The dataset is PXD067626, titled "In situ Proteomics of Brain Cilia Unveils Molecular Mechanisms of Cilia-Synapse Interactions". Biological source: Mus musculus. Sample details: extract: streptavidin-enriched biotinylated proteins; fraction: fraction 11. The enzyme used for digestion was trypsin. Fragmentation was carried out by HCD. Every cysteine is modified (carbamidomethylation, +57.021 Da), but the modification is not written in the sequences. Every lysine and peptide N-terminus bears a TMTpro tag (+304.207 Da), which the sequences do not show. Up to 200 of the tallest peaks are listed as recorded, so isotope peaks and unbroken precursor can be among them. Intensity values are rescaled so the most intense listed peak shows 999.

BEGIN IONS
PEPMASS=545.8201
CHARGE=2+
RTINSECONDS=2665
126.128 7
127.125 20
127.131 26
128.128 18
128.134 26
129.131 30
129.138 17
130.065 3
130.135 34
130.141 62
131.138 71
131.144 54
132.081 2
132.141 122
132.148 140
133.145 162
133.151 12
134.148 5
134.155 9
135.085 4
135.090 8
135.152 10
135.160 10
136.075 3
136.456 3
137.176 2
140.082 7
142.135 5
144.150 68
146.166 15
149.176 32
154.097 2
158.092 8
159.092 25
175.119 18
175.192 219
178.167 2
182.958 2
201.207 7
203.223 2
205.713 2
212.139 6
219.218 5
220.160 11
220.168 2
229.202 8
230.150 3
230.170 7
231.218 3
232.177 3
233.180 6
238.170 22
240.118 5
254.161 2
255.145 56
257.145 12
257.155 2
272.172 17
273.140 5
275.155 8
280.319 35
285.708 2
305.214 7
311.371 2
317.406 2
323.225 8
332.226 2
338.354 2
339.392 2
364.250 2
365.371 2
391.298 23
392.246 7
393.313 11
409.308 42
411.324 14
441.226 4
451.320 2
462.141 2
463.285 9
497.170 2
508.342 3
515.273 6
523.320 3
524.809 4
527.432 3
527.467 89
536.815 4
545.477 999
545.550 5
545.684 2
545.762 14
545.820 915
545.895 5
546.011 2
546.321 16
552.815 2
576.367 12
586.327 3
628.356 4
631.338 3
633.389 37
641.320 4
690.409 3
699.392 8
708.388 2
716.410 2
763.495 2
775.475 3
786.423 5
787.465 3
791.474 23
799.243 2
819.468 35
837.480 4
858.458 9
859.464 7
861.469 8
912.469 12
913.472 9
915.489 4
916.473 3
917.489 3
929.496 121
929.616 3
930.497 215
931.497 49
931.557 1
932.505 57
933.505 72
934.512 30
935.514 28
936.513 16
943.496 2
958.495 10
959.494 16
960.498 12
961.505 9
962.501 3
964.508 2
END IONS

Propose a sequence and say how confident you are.
SALGWPR
Estimated confidence: 0.99
Runners-up: none found

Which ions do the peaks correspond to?
126.128: tag reporter, 127.125: tag reporter, 127.131: tag reporter, 128.128: tag reporter, 128.134: tag reporter, 129.131: tag reporter, 129.138: tag reporter, 130.135: tag reporter, 130.141: tag reporter, 131.138: tag reporter, 131.144: tag reporter, 132.141: tag reporter, 132.148: tag reporter, 133.145: tag reporter, 133.151: tag reporter, 134.148: tag reporter, 134.155: tag reporter, 135.152: tag reporter, 135.160: tag reporter, 158.092: y1-NH3, 159.092: immonium W, 175.119: y1, 254.161: y2-H2O, 255.145: y2-NH3, 272.172: y2, 305.214: tag ion, 364.250: a1, 392.246: b1, 441.226: y3-NH3, 463.285: b2, 515.273: y4, 536.815: precursor-H2O(2+), 545.820: precursor(2+), 546.321: precursor(2+) M+1, 576.367: b3, 628.356: y5, 633.389: b4, 699.392: y6, 791.474: a5, 819.468: b5